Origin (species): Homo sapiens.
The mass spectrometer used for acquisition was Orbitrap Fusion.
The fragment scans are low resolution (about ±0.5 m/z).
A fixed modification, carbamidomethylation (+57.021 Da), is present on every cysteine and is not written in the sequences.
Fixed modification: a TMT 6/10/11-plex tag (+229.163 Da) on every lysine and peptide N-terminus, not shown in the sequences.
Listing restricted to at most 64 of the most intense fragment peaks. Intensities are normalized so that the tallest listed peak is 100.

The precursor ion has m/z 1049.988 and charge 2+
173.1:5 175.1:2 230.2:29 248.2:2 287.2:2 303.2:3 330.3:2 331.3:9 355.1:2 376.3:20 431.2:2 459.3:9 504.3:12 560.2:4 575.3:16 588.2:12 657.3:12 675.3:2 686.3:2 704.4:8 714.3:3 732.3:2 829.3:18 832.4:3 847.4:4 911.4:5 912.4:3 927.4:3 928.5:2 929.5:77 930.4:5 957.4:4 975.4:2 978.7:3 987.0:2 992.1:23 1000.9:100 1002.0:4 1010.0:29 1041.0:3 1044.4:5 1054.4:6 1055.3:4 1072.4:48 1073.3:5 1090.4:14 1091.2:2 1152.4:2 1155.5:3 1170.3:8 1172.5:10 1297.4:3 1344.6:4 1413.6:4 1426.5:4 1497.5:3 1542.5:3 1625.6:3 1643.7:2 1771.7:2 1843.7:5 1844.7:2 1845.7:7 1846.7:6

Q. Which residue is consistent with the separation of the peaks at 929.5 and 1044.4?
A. The distance between the peaks is 114.9, which fits the residue mass of aspartate (D), 115.0.

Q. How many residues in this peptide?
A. 14 residues long.

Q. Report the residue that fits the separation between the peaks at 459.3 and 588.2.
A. Gap 128.9: glutamate (E), residue mass 129.0.

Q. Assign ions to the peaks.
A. 376.3 = y1, 504.3 = y2, 575.3 = y3, 704.4 = y4, 832.4 = y5, 929.5 = y6, 1044.4 = y7, 1172.5 = y8, 1344.6 = y10, 331.3 = b1, 459.3 = b2, 588.2 = b3, 927.4 = b6, 1170.3 = b8, 686.3 = y4-H2O, 911.4 = y6-H2O, 1155.5 = y8-NH3, 1413.6 = y11-H3PO4, 1542.5 = y12-H3PO4, 657.3 = b4-H3PO4, 714.3 = b5-H3PO4, 829.3 = b6-H3PO4, 957.4 = b7-H3PO4, 1072.4 = b8-H3PO4, 1152.4 = b8-H2O, 1297.4 = b10-H3PO4, 1426.5 = b11-H3PO4, 1497.5 = b12-H3PO4, 1625.6 = b13-H3PO4, 303.2 = a1, 431.2 = a2, 560.2 = a3, 1000.9 = prec-H3PO4^2+, 1041.0 = prec-H2O^2+, 928.5 = b6 iso1, 930.4 = y6 iso1, 1073.3 = b8-H3PO4 iso1

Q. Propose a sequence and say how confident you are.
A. TQES(ph)GDQDPQEAQK 0.99

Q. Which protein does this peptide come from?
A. Ladinin-1 (LAD1, O00515), residues 482 to 495.

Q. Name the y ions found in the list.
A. y1, y2, y3, y4, y5, y6, y7, y8 and y10.